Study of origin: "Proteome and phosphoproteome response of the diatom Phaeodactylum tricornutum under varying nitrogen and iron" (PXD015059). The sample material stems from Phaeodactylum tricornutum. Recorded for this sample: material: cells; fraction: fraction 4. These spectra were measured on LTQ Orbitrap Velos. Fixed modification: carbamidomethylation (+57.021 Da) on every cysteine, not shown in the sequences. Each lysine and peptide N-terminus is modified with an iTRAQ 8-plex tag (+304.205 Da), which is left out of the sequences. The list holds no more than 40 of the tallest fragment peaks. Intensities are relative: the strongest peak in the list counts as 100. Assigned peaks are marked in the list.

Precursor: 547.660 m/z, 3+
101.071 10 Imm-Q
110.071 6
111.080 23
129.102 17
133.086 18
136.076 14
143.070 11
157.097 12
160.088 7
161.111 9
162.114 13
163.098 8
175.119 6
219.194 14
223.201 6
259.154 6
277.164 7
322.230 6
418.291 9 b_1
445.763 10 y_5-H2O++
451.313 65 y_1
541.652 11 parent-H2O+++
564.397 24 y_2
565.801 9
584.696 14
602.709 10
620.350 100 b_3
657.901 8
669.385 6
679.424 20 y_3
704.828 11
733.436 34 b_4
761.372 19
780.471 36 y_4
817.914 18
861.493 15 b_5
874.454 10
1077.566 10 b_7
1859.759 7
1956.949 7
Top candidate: LSDIQTDLK 0.99
PTMs: only the fixed ones
Chemical formula: C58[13C]14H125N17[15N]2O23
Explained intensity: 53%
Residues whose order the peaks leave open: S2-D3